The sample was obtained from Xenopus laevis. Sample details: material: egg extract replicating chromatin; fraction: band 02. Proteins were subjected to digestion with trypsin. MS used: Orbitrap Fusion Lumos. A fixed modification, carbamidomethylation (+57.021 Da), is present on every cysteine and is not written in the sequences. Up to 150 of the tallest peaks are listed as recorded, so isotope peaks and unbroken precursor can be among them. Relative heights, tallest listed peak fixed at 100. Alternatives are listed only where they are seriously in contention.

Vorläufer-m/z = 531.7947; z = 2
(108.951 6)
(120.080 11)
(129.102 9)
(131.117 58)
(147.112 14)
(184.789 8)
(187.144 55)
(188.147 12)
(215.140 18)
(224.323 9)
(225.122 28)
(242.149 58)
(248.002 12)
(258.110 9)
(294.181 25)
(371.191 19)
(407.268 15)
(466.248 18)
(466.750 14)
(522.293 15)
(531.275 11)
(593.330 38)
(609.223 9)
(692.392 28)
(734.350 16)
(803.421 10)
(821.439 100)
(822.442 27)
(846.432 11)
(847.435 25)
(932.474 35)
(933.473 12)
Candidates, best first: {"LQEVADLFK": "very high"}
Mods: none
Molecular formula: C49H79N11O15
Explained intensity: 66%
Bond coverage: 7 of 8
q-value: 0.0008
Observed mass: 1061.575 Da
Residues whose order the peaks leave open: L1-Q2
Peak annotations: 120.080 [imm. F]; 129.102 [y1-H2O]; 147.112 [y1]; 225.122 [b2-NH3]; 242.149 [b2]; 258.110 [internal-QE]; 294.181 [y2]; 371.191 [b3]; 407.268 [y3]; 466.248 [y8-H2O++]; 466.750 [y8-H2O++ isotope]; 522.293 [y4]; 593.330 [y5]; 692.392 [y6]; 803.421 [y7-H2O]; 821.439 [y7]; 822.442 [y7 isotope]; 932.474 [y8-NH3]; 933.473 [y8-NH3 isotope]